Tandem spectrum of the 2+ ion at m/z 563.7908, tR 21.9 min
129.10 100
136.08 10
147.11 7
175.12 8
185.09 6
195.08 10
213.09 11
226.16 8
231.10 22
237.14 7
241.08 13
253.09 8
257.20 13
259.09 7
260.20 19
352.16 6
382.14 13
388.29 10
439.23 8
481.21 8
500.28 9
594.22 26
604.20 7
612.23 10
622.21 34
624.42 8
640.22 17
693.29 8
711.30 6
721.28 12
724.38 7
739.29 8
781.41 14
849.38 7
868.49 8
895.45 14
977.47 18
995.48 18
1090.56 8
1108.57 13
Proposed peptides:
1) EEEDHVKKL: secure, 99%
Theoretical neutral mass: 1125.5666 Da; Protein match: Coiled-coil domain-containing protein 3 (CCDC3, Q9BQI4); Location: 195-203; Neutral mass: 1125.567 Da; Stretches of unproven order: E3-D4
Explained peaks:
b_5-H2O	622.21
a_2	231.10
y_2	260.20
b_8	995.48
b_8-H2O	977.47
b_5	640.22
b_2-H2O	241.08
internal-EDH	382.14
b_6-H2O	721.28
y_3	388.29
a_5	612.23
y_5	624.42
b_6	739.29
internal-EDHV	481.21
y_7	868.49
b_7-H2O	849.38
b_2	259.09
internal-DHV	352.16
a_6	711.30

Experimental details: organism=Homo sapiens. No enzymatic digestion preceded the measurement of these peptides. Instrument: orbitrap.